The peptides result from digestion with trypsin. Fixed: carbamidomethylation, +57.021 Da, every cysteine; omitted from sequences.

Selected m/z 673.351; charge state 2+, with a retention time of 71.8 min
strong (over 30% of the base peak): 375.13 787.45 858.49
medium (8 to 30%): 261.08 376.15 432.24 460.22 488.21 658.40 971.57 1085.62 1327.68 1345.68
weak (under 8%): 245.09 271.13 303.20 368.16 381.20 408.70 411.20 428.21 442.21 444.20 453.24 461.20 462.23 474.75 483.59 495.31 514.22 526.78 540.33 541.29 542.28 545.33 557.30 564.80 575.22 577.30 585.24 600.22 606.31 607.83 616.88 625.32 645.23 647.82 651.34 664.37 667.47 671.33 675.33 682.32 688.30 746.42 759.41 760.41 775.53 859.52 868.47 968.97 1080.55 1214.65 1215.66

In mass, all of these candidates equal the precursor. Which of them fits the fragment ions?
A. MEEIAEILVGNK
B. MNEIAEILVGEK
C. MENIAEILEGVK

Result: C, MENIAEILEGVK. For the b and y ions, the match counts are 3 for A, 10 for B and 12 for C.

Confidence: 99%
Ion assignments:
  261.08 b2
  303.20 y3
  375.13 b3
  428.21 internal ENIA
  432.24 y4
  460.22 a4
  488.21 b4
  545.33 y5
  607.83 y11^2
  658.40 y6
  688.30 b6
  787.45 y7
  858.49 y8
  971.57 y9
  1085.62 y10
  1214.65 y11